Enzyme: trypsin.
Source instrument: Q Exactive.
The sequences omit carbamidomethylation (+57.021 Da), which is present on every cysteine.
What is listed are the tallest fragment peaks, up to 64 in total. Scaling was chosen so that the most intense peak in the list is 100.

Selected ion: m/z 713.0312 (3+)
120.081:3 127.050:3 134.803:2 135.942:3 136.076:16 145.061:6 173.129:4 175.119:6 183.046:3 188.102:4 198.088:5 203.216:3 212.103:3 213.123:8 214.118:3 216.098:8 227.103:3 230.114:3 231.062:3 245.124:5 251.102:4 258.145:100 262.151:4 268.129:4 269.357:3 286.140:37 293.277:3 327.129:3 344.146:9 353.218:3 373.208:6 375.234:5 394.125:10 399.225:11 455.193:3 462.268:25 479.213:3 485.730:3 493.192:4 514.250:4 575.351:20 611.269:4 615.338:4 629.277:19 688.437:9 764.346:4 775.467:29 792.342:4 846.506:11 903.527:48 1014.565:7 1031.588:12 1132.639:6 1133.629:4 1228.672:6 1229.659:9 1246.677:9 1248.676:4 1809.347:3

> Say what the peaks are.
  258.145 a3
  903.527 y9
  286.140 b3
  775.467 y7
  462.268 y4
  575.351 y5
  629.277 b6
  136.076 imm Y
  1031.588 y10
  846.506 y8
  399.225 b4
  394.125 int DDY
  688.437 y6
  344.146 int LDD
  1229.659 y12-NH3
  1246.677 y12
  216.098 int NT
  1014.565 y10-NH3
  145.061 a2
  175.119 y1
  1228.672 y12-H2O
  1132.639 y11
  245.124 y2-NH3
  198.088 int NT-H2O
  375.234 y3
  611.269 b6-H2O
  262.151 y2
  268.129 b3-H2O
  792.342 b7
  188.102 int NT-CO
  764.346 a7
  493.192 int DDYV
  514.250 b5
  231.062 int DD
  214.118 int VN
  212.103 int TQ-H2O
  230.114 int TQ

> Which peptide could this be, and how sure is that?
GDLLDDYVNTQGASLLSLSR (prob. 99%)

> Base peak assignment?
m/z 258.145: a3, the first 3 residues (GDL), charge 1+, minus CO.

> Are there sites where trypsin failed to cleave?
The peptide contains none.

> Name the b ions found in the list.
b3, b4, b5, b6 and b7.

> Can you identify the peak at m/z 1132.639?
That's y11 at m/z 1132.639, in other words the last 11 residues (TQGASLLSLSR), charge 1+.